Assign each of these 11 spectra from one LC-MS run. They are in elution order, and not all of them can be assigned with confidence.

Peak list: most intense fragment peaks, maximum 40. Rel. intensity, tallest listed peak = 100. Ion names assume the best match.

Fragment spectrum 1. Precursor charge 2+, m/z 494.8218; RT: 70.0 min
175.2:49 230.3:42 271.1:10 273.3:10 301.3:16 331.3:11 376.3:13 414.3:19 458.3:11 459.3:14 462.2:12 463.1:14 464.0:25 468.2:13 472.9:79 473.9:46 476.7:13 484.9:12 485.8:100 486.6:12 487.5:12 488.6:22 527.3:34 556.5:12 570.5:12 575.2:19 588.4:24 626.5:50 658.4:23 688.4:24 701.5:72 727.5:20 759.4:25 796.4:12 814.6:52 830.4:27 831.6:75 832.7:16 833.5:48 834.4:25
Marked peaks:
  175.2 y1 +R
  462.2 y4 +VTS
  575.2 y5 +L
  688.4 y6 +L
  301.3 b1 +[+229.1629]-A
  414.3 b2 +L
  527.3 b3 +L
  626.5 b4 +V
  727.5 b5 +T
  814.6 b6 +S
  796.4 b6-H2O
  273.3 a1
  485.8 precursor-H2O++
What it could be:
1. [+229.1629]-ALLVTSR	likely, 80%
2. [+229.1629]-ALLSLSR	unlikely, 5%
The fragments do not clearly separate these candidates.
Neutral mass: 987.629 Da

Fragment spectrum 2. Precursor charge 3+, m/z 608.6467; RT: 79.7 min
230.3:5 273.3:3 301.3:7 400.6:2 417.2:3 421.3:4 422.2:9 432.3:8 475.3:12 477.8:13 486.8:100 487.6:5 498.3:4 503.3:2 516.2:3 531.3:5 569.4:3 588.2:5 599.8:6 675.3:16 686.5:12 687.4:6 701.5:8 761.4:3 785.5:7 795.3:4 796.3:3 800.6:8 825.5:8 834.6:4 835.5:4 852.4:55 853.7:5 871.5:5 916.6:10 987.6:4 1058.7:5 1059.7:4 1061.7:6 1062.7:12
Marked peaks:
  475.3 y4
  422.2 y7++ +RPD
  486.8 y8++ +E
  852.4 b5
  569.4 b7++ +ER
  675.3 b9++ +PD
  761.4 b11++ +TA
  825.5 b12++ +Q
  477.8 y8-H2O++ or y12-NH3+++
What it could be:
1. [+229.1629]-FFNVDERPDTAQR	probable, 95%
Matched intensity: 56%
Bond coverage: 6 of 12
Neutral mass: 1822.918 Da
Residues whose order the peaks leave open: F1-D5, P8-D9, T10-A11

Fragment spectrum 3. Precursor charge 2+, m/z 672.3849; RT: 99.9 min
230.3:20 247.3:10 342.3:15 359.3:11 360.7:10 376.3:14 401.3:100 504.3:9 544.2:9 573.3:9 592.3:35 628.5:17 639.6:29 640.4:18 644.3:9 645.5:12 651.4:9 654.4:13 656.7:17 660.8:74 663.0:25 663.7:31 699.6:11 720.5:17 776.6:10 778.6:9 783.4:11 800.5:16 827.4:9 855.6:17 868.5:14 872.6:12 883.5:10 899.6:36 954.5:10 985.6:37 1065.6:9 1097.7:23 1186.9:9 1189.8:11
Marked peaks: no assignments
What it could be: no reliable match
Neutral mass: 1342.755 Da

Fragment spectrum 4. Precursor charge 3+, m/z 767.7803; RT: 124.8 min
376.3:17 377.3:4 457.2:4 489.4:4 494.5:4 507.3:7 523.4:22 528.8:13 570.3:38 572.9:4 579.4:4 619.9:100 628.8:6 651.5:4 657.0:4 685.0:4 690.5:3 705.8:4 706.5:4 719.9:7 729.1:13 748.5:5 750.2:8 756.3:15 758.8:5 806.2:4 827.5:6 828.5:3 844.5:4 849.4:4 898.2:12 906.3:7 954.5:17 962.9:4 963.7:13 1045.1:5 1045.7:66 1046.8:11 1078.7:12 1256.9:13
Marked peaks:
  376.3 y1 +K[+229.1629]
  507.3 y2 +M
  748.5 y4 +QL
  1045.7 y7 +PSL
  523.4 y7++
  572.9 y8++ +V
  528.8 b9++
  579.4 b10++ +T
  1256.9 b11 +V
  628.8 b11++
  898.2 b16++
  963.7 b17++ +M
  489.4 y2-H2O
  844.5 y5-NH3
  570.3 b10-H2O++
  619.9 b11-H2O++
  954.5 b17-H2O++
  377.3 y1 isotope
  1046.8 y7 isotope
What it could be:
1. [+229.1629]-ATVVGAEQATVPSLQLMK[+229.1629]	probable, 90%
Matched intensity: 74%
Bond coverage: 6 of 17
Neutral mass: 2300.319 Da
Residues whose order the peaks leave open: A1-A9, P12-L14, Q15-L16

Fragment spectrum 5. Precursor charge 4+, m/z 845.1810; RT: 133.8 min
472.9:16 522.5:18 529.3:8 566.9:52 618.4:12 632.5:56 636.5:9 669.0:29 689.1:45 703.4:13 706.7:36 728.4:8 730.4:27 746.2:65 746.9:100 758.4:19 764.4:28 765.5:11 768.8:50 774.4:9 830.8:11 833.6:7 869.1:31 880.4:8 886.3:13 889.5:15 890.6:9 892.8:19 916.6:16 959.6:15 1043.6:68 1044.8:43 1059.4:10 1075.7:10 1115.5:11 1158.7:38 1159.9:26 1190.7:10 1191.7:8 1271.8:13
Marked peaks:
  632.5 y5
  703.4 y6 +A
  774.4 y7 +A
  889.5 y8 +D
  1075.7 y9 +W
  1190.7 y10 +D
  669.0 b15+++
  1059.4 b16++ +L
  706.7 b16+++
  730.4 b17+++ +A
  768.8 b18+++ +D
  830.8 b19+++ +W
  869.1 b20+++ +D
  892.8 b21+++ +A
  529.3 y9-H2O++
  890.6 y8 isotope
  1191.7 y10 isotope
What it could be:
1. [+229.1629]-YTLELSTRPDHYLGQLADWDAAESQLR	possible, 50%
Neutral mass: 3376.695 Da

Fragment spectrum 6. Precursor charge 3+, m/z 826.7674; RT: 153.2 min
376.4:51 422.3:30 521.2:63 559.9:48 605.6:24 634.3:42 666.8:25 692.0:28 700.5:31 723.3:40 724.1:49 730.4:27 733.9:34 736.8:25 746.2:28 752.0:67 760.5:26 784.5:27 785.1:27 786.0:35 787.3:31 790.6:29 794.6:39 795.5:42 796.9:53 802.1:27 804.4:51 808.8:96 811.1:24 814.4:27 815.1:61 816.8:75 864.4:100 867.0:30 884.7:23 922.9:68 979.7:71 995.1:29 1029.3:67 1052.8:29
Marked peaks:
  422.3 y3 +C[+57.0215]SR
  521.2 y4 +V
  634.3 y5 +L
  804.4 y7 +AV
  790.6 b6
  666.8 b12++
  723.3 b13++ +I
  752.0 b14++ +G
  787.3 b15++ +A
  922.9 b18++ +TAV
  979.7 b19++ +L
  1029.3 b20++ +V
What it could be:
1. [+229.1629]-IDGFGAAGEAVDIGATAVLVC[+57.0215]SR	probable, 90%
Matched intensity: 34%
Bond coverage: 9 of 22
Neutral mass: 2477.280 Da
Residues whose order the peaks leave open: I1-A6, A7-D12, A17-V18, C21-R23

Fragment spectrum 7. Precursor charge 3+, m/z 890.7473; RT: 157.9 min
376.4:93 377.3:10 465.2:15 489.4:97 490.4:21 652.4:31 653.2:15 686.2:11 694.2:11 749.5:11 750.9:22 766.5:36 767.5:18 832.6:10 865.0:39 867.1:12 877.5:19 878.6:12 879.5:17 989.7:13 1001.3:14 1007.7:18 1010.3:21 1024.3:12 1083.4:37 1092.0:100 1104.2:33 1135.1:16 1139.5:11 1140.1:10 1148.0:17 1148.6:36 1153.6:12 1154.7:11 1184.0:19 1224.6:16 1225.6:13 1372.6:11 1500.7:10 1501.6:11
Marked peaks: no assignments
What it could be: no confident match
Neutral mass: 2669.220 Da

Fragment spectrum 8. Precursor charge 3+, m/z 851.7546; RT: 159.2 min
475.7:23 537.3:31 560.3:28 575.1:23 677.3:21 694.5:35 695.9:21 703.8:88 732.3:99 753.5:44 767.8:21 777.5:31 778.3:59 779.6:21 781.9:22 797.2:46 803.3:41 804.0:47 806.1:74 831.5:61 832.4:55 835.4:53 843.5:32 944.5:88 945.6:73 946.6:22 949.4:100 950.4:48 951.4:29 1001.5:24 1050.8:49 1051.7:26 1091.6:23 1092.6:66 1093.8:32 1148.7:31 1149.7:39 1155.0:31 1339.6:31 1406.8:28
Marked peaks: no assignments
What it could be: no confident match
Neutral mass: 2552.242 Da

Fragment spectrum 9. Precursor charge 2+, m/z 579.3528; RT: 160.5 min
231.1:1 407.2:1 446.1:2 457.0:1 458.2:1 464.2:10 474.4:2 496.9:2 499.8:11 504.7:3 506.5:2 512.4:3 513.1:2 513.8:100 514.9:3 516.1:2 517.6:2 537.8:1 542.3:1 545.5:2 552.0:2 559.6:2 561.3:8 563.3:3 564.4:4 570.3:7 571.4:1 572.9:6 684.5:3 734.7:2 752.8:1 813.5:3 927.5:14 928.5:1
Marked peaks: no assignments
What it could be: none found
Neutral mass: 1156.691 Da

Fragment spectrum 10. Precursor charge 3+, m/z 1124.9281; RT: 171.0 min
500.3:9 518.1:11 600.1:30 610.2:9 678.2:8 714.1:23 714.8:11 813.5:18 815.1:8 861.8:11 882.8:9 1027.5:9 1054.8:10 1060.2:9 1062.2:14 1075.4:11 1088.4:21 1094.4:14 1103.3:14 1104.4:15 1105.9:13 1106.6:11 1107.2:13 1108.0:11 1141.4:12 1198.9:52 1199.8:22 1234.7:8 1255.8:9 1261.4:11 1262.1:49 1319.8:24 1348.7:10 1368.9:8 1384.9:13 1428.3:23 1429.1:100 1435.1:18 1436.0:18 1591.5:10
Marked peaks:
  610.2 y3 +SFK[+229.1629]
  1198.9 y9
  600.1 y9++
  678.2 y10++ +R
  1105.9 y19++
  1141.4 y20++ +A
  1384.9 y24++
  1428.3 y25++ +S
  1062.2 y28+++ +QSI
  518.1 b4
  1234.7 b11
  1088.4 b20++
  500.3 b4-H2O
  1075.4 b9-NH3
  1199.8 y9 isotope
What it could be:
1. [+42.0106]-M[+15.9949]QSISMQDLAALMAAQQAARPPPALISFK[+229.1629]	probable, 90%
Matched intensity: 37%
Bond coverage: 9 of 28
Neutral mass: 3371.762 Da
Residues whose order the peaks leave open: Q2-I4, M6-L9, L12-A19, P21-I26, S27-K29

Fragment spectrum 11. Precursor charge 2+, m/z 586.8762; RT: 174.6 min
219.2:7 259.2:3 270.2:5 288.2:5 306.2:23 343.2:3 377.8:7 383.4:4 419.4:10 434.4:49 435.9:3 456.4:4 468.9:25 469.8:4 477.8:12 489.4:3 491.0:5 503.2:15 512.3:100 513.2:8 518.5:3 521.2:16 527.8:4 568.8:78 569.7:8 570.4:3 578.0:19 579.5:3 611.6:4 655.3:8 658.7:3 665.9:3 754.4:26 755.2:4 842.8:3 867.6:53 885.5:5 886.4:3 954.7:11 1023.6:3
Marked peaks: no assignments
What it could be: unassigned
Neutral mass: 1171.738 Da

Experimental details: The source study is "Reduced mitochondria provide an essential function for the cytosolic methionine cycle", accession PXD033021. Species: Paratrimastix pyriformis. Experimental condition: material: cells; tmt channels: differential centrifugation subcellular fractions (LOPIT). The proteins underwent trypsin digestion. Peptides were fragmented with CID and the spectra were recorded on Orbitrap Fusion. Fragment m/z values are accurate only to about 0.5.